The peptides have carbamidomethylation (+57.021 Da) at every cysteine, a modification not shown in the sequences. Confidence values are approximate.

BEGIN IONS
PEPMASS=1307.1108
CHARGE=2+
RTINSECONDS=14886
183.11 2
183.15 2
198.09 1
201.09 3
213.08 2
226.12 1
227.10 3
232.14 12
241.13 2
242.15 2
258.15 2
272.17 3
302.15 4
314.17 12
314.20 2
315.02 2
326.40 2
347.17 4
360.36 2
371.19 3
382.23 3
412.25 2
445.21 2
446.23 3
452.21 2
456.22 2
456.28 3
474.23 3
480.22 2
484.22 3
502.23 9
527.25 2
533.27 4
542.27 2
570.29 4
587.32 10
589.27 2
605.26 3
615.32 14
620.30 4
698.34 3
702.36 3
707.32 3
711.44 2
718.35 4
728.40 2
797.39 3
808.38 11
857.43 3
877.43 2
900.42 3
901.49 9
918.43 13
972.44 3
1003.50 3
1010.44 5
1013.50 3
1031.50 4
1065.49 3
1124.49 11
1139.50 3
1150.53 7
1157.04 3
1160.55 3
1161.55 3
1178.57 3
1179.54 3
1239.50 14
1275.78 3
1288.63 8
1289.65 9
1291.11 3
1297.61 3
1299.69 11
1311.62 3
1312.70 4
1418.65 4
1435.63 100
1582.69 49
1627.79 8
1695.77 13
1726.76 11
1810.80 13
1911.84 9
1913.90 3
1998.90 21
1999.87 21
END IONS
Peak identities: 201.09 = b2, 232.14 = y2, 258.15 = internal-GIS, 302.15 = internal-LMG, 314.17 = b3, 347.17 = y3, 445.21 = b4, 446.23 = y4, 474.23 = a5, 484.22 = b5-H2O, 502.23 = b5, 533.27 = y5, 587.32 = a6, 615.32 = b6, 620.30 = y6, 702.36 = b7, 707.32 = y7, 808.38 = y8, 900.42 = b9-H2O, 918.43 = b9, 1010.44 = y10, 1013.50 = b10-H2O, 1031.50 = b10, 1124.49 = y11, 1150.53 = y22(2+), 1160.55 = b11-H2O, 1161.55 = b11-H2O M+1, 1178.57 = b11, 1239.50 = y12, 1435.63 = y14, 1582.69 = y15, 1695.77 = y16, 1810.80 = y17, 1911.84 = y18, 1998.90 = y19
Match: AELMGISTDIFPVDNSDTSSSVDGR
P(correct): 99%
Competing matches: none found
PTMs: none; Formula: C108H173N29O44S; Precursor error: +6.1 ppm; Matched intensity: 66%; Taxon: Homo sapiens

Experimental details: The sample is from Homo sapiens. Recorded for this sample: material: cell lysate tryptic digest; method: 1D RP UHPLC-MS/MS, 360 min gradient. Digestion protease: trypsin. Acquired with HCD fragmentation.